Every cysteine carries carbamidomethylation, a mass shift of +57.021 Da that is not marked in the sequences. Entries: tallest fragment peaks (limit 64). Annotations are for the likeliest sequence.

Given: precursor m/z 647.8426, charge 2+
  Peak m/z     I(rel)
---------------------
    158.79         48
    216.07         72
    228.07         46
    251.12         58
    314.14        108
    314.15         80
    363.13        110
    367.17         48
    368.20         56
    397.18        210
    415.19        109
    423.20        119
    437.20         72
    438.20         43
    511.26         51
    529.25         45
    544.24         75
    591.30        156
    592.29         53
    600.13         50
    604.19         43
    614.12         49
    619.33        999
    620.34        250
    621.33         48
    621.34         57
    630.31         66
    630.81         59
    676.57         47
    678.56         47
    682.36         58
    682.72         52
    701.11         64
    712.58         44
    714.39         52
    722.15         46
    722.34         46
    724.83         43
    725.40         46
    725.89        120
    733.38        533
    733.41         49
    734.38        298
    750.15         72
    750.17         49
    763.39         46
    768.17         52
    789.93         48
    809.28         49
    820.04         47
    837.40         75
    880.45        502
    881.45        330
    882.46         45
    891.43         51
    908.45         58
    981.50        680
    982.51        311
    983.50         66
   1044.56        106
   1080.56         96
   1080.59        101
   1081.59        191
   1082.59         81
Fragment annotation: {"y3": 423.20, "y5": 619.33, "y6": 733.38, "y6(2+)": 367.17, "y7": 880.45, "y8": 981.50, "y9": 1080.59, "b3": 314.14, "b4": 415.19, "b4-H2O": 397.18, "b5-H2O": 544.24, "y5+i": 620.34, "y7+i": 881.45, "y8+i": 982.51}
Possible peptides:
1. DVVTFNPVFTR, 0.99
Mods: none
Elemental formula: C60H91N15O17
Theoretical neutral mass: 1293.6717 Da
Share of listed intensity explained: 56%
Cleavages seen: 6 of 10
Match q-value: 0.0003

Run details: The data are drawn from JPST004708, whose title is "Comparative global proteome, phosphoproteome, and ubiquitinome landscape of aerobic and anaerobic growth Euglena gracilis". The specimen is from Euglena gracilis. Digested with trypsin. Fragment masses are of low resolution, good to about 0.5 m/z.